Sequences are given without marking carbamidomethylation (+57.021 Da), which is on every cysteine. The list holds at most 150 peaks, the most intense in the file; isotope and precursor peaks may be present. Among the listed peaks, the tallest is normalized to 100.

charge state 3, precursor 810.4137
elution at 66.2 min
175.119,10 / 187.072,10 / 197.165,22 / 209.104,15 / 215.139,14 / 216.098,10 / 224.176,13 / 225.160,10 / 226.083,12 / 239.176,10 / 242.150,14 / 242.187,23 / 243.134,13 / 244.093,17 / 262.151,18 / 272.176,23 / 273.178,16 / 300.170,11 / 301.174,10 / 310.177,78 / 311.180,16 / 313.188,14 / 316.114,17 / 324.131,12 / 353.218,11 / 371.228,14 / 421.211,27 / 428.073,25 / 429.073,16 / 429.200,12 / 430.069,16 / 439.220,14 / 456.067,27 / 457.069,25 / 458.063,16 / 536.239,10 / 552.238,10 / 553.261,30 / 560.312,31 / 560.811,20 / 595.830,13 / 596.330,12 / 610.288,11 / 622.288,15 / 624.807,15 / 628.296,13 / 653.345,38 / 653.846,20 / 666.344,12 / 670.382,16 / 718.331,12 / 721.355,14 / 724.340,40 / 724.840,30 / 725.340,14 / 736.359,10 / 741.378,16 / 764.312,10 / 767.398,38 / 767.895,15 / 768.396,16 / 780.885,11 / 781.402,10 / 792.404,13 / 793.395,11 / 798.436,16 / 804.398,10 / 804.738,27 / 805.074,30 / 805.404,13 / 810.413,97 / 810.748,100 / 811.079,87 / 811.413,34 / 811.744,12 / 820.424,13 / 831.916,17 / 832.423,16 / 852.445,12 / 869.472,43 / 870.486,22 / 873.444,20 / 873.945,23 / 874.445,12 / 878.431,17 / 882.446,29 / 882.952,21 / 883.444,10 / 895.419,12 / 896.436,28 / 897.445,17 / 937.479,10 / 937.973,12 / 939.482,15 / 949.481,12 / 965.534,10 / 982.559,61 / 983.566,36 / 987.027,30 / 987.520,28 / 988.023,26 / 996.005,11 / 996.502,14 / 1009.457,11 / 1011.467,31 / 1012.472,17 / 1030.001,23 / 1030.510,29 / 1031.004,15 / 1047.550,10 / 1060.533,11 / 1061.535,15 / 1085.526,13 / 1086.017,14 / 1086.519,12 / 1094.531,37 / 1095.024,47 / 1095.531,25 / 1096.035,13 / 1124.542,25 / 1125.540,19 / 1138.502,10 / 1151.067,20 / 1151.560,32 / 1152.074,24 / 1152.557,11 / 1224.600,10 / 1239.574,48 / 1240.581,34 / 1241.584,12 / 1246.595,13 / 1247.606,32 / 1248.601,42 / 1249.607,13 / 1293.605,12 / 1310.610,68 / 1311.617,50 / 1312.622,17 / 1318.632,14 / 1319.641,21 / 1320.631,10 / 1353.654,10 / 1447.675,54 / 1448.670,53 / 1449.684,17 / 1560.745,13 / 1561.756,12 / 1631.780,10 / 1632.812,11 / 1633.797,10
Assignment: KLEGEIQAIHADLDETLNEYK [confident, 99%]
Mods: none
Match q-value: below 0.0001
Order taken from the database: G4-I6, Y20-K21
Peak identities: {"810.748": "parent(3+) M+1", "810.413": "parent(3+)", "811.079": "parent(3+) M+2", "310.177": "y2", "1310.610": "y11", "982.559": "b9", "1447.675": "y12", "1448.670": "y12 M+1", "1311.617": "y11 M+1", "1239.574": "y10", "1095.024": "y19(2+) M+1", "869.472": "b8", "724.340": "y12(2+)", "767.398": "y6", "653.345": "b12(2+)", "1094.531": "y19(2+)", "983.566": "b9 M+1", "1240.581": "y10 M+1", "811.413": "parent(3+) M+3", "1151.560": "y20(2+) M+1", "560.312": "b10(2+)", "1011.467": "y8", "805.074": "parent-NH3(3+) M+1", "553.261": "y4", "724.840": "y12(2+) M+1", "1030.510": "y18(2+) M+1", "882.446": "b16(2+)", "896.436": "y7", "421.211": "y3-H2O", "804.738": "parent-NH3(3+)", "1095.531": "y19(2+) M+2", "1124.542": "y9", "873.945": "b16-H2O(2+) M+1", "1030.001": "y18(2+)", "242.187": "b2", "882.952": "b16(2+) M+1", "1151.067": "y20(2+)", "873.444": "b16-H2O(2+)", "653.846": "b12(2+) M+1", "560.811": "b10(2+) M+1", "1125.540": "y9 M+1", "897.445": "y7 M+1", "1312.622": "y11 M+2", "878.431": "y7-H2O", "831.916": "b15(2+)", "316.114": "int EGE", "1449.684": "y12 M+2", "1012.472": "y8 M+1", "244.093": "int NE", "768.396": "y6 M+1", "670.382": "b6", "832.423": "b15(2+) M+1", "798.436": "b7", "311.180": "y2 M+1", "1031.004": "y18(2+) M+2", "209.104": "int HA", "242.150": "int IQ", "215.139": "int TL", "996.502": "b18(2+) M+1", "371.228": "b3", "725.340": "y12(2+) M+2", "439.220": "y3", "313.188": "int IQA", "1560.745": "y13", "1085.526": "y19-H2O(2+)", "805.404": "parent-NH3(3+) M+2", "243.134": "int LE", "224.176": "b2-H2O", "595.830": "b11(2+)", "1096.035": "y19(2+) M+3", "1241.584": "y10 M+2", "429.200": "int LEGE", "852.445": "b8-NH3", "1293.605": "y11-NH3", "324.131": "int HAD", "596.330": "b11(2+) M+1", "666.344": "y5", "1561.756": "y13 M+1", "226.083": "int NE-H2O", "874.445": "b16-H2O(2+) M+2", "353.218": "b3-H2O", "1060.533": "b19(2+)", "780.885": "y13(2+)", "996.005": "b18(2+)", "187.072": "int EG", "965.534": "b9-NH3", "1631.780": "y14", "804.398": "parent-H2O(3+)", "225.160": "b2-NH3", "781.402": "b7-NH3", "216.098": "int NE-CO", "536.239": "y4-NH3"}

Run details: Proteins were digested with trypsin. Acquired with HCD fragmentation.